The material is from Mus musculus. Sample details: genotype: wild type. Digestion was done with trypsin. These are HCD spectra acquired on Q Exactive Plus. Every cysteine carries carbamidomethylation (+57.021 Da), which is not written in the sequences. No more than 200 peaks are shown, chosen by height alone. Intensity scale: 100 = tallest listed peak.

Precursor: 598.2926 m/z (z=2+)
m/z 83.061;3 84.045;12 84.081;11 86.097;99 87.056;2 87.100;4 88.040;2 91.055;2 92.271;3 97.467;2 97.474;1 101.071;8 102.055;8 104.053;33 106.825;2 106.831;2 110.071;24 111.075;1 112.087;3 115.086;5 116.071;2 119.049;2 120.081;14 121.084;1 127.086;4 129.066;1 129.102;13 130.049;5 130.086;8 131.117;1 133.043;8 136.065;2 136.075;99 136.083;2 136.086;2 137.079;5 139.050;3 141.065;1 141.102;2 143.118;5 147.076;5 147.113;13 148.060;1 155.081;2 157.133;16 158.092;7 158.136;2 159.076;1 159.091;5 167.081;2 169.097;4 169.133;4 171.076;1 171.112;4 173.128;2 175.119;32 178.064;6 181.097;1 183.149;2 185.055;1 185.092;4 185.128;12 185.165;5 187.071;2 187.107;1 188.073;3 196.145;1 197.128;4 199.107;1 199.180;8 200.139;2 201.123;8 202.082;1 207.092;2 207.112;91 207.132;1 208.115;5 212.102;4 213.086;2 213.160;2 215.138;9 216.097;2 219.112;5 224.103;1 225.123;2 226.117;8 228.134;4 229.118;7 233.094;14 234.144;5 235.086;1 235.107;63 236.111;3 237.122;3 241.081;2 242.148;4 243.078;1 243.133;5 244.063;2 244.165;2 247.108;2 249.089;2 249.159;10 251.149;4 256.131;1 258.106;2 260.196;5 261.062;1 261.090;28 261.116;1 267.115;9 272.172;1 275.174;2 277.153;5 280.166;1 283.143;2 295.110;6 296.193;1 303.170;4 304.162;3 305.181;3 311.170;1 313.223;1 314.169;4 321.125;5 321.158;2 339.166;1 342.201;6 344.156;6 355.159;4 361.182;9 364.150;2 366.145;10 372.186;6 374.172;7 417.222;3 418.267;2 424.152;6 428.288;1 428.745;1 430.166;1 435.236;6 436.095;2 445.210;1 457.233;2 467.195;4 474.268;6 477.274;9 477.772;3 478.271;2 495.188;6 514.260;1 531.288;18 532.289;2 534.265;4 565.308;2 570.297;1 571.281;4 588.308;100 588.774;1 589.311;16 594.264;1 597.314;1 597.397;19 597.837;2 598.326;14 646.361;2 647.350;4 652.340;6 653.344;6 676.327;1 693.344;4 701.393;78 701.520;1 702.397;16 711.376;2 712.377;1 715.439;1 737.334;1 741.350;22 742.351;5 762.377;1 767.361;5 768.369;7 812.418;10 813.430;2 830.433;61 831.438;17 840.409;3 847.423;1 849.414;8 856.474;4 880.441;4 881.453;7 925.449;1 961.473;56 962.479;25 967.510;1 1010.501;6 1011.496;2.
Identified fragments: immonium E-H2O = 84.045 | immonium L/I = 86.097 | immonium L/I iso1 = 87.100 | immonium E = 102.055 | immonium M = 104.053 | immonium R-NH3 = 112.087 | immonium Y = 136.075 | immonium Y iso1 = 137.079 | internal LG-CO = 143.118 | y1-NH3 = 158.092 | internal GE-CO = 159.076 | internal LG = 171.112 | y1 = 175.119 | internal GE = 187.071 | a2 = 207.112 | a2 iso1 = 208.115 | internal EL-CO = 215.138 | internal EL-H2O = 225.123 | internal LGG = 228.134 | internal ME-CO = 233.094 | b2 = 235.107 | b2 iso1 = 236.111 | internal ME-H2O = 243.078 | internal EL = 243.133 | internal ME = 261.090 | internal YM-CO = 267.115 | internal YM = 295.110 | y2 = 304.162 | y3-NH3 = 344.156 | y3 = 361.182 | b3 = 366.145 | internal MEL = 374.172 | internal YME = 424.152 | a4 = 467.195 | y4 = 474.268 | b4 = 495.188 | y5-NH3 = 514.260 | y5 = 531.288 | y5 iso1 = 532.289 | y6-H2O = 570.297 | y6-NH3 = 571.281 | y6 = 588.308 | y6 iso1 = 589.311 | y7 = 701.393 | y7 iso1 = 702.397 | y8-H2O = 812.418 | y8 = 830.433 | y8 iso1 = 831.438 | y9 = 961.473 | y9 iso1 = 962.479
Sequence: AYMELGGLGER
Chance of being right: 99%
Other candidates: none
Modified residues: none; Formula: C51H82N14O17S; Calculated mass: 1194.5703 Da; Matched intensity: 64%; Bond coverage: 9 of 10; Observed mass: 1194.571 Da; Termini: one end was not made by the enzyme; Order not shown by the fragments: A1-Y2